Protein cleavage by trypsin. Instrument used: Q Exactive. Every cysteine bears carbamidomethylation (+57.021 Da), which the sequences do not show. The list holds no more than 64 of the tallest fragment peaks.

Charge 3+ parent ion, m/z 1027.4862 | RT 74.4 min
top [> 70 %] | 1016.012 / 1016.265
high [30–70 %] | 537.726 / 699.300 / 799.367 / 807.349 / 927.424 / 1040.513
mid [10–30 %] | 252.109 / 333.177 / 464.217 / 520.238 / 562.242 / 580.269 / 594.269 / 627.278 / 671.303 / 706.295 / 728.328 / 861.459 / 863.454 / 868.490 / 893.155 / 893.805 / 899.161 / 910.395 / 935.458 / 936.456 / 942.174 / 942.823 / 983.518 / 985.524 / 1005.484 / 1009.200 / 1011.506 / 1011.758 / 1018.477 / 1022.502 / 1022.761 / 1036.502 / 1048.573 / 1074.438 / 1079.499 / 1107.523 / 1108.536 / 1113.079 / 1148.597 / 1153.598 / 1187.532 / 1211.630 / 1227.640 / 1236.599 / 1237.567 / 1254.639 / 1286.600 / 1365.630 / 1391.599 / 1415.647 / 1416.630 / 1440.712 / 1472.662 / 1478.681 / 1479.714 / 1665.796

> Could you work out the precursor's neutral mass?
3079.437 Da; that is (m/z − 1.00728) times 3.

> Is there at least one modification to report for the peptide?
No reportable modification.

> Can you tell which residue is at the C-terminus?
That is lysine (K).

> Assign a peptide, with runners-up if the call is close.
NHYFHPYDIVEGPAGETLIQATYMGEK
Chance of being right: 99%
Other contenders: none close

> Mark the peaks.
252.11 -> b2 | 333.18 -> y3 | 464.22 -> y4 | 537.73 -> b8^2 | 562.24 -> b4 | 594.27 -> b9^2 | 627.28 -> y5 | 671.30 -> a5 | 699.30 -> b5 | 728.33 -> y6 | 799.37 -> y7 | 910.40 -> y8-NH3 | 927.42 -> y8 | 1022.50 -> y9-H2O | 1040.51 -> y9 | 1074.44 -> b8 | 1153.60 -> y10 | 1187.53 -> b9 | 1254.64 -> y11 | 1286.60 -> b10 | 1365.63 -> b24-H2O^2 | 1415.65 -> b11 | 1440.71 -> y13 | 1472.66 -> b12

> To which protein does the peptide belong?
Uncharacterized protein (DPMN_113168, A0A9D4KHY8), residues 85 to 111.